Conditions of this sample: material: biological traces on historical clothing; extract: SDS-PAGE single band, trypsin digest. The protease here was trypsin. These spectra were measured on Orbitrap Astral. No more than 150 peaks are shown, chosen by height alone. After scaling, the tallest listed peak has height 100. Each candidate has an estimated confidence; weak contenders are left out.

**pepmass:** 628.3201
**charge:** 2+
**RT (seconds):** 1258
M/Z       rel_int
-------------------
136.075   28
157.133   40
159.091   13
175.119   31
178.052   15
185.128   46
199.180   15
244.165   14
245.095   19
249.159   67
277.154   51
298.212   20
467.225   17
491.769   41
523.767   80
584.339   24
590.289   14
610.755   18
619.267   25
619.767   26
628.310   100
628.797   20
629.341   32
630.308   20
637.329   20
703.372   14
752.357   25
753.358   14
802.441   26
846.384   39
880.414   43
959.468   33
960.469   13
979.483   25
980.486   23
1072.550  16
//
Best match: IYVQDGIYER (0.50); alternatively LYVQDGIYER (0.50)
I/L variants: identical fragment masses.
Measured neutral mass: 1254.626 Da
Peaks accounted for for the leading candidate:
immonium Y 136.075
y1 175.119
a2 249.159
b2 277.154
y3 467.225
y5 637.329
y6 752.357
y6 13C 753.358
y7 880.414
y8 979.483
y8 13C 980.486